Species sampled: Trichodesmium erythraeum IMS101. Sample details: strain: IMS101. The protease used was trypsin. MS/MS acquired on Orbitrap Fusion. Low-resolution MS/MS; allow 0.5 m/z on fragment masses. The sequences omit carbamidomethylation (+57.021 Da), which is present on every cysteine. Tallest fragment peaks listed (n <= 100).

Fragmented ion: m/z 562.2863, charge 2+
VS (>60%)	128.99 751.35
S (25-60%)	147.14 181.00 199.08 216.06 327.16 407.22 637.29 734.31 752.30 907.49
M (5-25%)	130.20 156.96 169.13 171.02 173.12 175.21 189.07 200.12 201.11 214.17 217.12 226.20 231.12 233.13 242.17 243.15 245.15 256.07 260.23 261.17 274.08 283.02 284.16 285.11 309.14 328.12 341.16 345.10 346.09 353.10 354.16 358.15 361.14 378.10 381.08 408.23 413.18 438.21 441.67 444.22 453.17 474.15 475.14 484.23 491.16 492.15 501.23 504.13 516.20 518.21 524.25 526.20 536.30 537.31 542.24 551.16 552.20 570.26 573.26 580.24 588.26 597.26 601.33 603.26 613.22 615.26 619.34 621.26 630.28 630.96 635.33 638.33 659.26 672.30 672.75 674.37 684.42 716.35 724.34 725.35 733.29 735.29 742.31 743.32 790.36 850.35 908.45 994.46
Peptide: ESGVNTEFLK [99%]
Mods: none; Precursor mass error: +2.1 ppm; Intensity explained: 34%; Backbone bonds with an ion: 9 of 9; Protein's organism: Trichodesmium erythraeum; Measured neutral mass: 1122.558 Da; Order not shown by the fragments: none
Labelled peaks: 751.35 y6+ | 637.29 y5+ | 147.14 y1+ | 752.30 y6+ M+1 | 907.49 y8+ | 407.22 y3+ | 199.08 b2-H2O+ | 536.30 y4+ | 908.45 y8+ M+1 | 189.07 a2+ | 260.23 y2+ | 638.33 y5+ M+1 | 217.12 b2+ | 570.26 b6-H2O+ | 242.17 y2-H2O+ | 994.46 y9+ | 256.07 b3-H2O+ | 588.26 b6+ | 537.31 y4+ M+1 | 274.08 b3+ | 619.34 y5-H2O+